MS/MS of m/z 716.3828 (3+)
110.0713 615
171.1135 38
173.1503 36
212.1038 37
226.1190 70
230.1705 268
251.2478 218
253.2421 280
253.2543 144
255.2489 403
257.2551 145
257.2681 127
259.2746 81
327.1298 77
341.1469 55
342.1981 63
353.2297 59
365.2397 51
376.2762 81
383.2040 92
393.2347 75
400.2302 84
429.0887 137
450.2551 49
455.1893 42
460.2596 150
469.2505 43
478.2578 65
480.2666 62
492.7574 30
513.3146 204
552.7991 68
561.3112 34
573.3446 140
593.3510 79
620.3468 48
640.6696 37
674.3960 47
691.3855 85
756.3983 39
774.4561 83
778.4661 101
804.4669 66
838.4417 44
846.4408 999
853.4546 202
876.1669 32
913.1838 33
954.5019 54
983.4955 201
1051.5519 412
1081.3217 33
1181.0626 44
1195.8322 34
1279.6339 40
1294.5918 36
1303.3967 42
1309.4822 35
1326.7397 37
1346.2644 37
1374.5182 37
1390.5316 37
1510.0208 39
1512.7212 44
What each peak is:
110.0713 → immonium H
226.1190 → PQ internal
230.1705 → tag ion
341.1469 → PQD internal
383.2040 → y3-NH3
400.2302 → y3
460.2596 → b2
513.3146 → y4
573.3446 → b3
674.3960 → b4
756.3983 → y6
846.4408 → b6
853.4546 → y7
954.5019 → y8
983.4955 → b7
1051.5519 → y9
Possible peptides:
1) (tmt)-TEITGDHIPTPQDLPQR (99%)
Elemental formula: C90[13C]4H152N25[15N]O31 | Explained intensity: 51% | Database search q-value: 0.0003 | Observed mass: 2146.127 Da

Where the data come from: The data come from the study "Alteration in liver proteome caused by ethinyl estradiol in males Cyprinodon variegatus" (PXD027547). Source organism: Cyprinodon variegatus. Sample conditions: run type: fraction series; material: liver; sex: male; TMT mix: 5 ethinyl estradiol 100 ng/L pools and 5 solvent control (DMSO) pools; time: 7 days exposure. Proteins were proteolysed with trypsin. The instrument in this experiment was LTQ Orbitrap Elite.